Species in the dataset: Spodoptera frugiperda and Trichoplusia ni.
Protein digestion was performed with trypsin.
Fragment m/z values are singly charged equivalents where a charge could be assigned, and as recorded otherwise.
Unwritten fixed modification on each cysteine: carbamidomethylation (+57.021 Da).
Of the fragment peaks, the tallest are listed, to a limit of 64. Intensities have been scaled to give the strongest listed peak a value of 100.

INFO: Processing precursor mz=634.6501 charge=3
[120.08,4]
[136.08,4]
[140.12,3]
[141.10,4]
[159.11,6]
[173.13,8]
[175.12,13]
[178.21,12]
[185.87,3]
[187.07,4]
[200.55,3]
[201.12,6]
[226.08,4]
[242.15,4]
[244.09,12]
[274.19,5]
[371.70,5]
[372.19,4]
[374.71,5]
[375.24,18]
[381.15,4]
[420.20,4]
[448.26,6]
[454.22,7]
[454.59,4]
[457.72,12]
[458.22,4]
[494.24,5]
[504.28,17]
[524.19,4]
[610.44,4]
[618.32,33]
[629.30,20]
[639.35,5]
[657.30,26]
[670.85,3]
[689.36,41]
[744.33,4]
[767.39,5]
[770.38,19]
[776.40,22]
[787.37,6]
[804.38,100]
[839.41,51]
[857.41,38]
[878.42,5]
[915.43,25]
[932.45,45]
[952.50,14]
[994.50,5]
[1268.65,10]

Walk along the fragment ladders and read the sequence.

The precursor ion at m/z 634.6501 carries charge 3+, so its neutral mass is 1900.928 Da.

y-ion series, C-terminus onward, starting at 19.018 (water plus a proton):
y1 175.12: +156.10 = R
y2 274.19: +99.07 = V
y3 375.24: +101.05 = T
y4 504.28: +129.04 = E
y5 618.32: +114.04 = N
y6 689.36: +71.04 = A
y7 804.38: +115.02 = D
y8 932.45: +128.07 = Q
Delta mass, final y ion to intact peptide (MH+): 969.49 = a stretch that the mass alone does not identify

The b series is read from the N-terminus and starts from a proton (1.007):
b(n) 494.24: +493.23 = a stretch that the mass alone does not identify
b(n) 657.30: +163.06 = Y
b(n) 770.38: +113.08 = L/I
b(n) 857.41: +87.03 = S

The complement of y 932.45 lies 113.08 from b 857.41: L/I

That gives (493.23 Da)YLSLQDANETVR; these steps do not settle the rest. Any L could be I.

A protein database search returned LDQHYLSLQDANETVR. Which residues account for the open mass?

- LDQH: calculated 493.228, observed 493.23
The peptide's calculated mass is 1900.928 Da.

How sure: 99%
Labelled peaks:
y1: 175.12
y2: 274.19
y3: 375.24
y4: 504.28
y5: 618.32
y6: 689.36
y7: 804.38
y8: 932.45
b4: 494.24
b5: 657.30
b6: 770.38
b7: 857.41
y7-NH3: 787.37
y8-NH3: 915.43
y8-H2O++: 457.72
y8-NH3++: 458.22
b7-H2O: 839.41
b7-H2O++: 420.20
b8-H2O: 952.50
a2: 201.12
a5: 629.30
int. DA: 187.07
int. LQ: 242.15
int. DQ: 244.09
int. DQH: 381.15
immonium Y: 136.08